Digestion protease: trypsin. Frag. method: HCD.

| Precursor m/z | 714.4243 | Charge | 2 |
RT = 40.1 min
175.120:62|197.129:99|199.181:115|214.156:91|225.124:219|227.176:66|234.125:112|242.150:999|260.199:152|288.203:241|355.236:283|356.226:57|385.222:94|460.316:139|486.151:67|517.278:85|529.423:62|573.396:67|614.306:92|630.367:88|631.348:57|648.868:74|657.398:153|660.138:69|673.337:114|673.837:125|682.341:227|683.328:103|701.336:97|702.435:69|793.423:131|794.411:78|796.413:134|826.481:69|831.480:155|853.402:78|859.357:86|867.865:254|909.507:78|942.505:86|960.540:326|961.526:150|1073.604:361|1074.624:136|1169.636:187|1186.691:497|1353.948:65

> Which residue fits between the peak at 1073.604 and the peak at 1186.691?
Gap of 113.087 observed, consistent with residue mass 113.084 for leucine or isoleucine (L/I).

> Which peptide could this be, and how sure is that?
1) LQLLEEEISLIK (confidence 99%)

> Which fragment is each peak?
242.15 b2, 1186.69 y10, 1073.60 y9, 960.54 y8, 355.24 b3, 225.12 b2-17, 831.48 y7, 260.20 y2, 460.32 y4, 199.18 internal LL-28, 214.16 a2, 942.51 y8-18, 648.87 y11-18^2+, 702.44 y6, 573.40 y5, 227.18 internal LL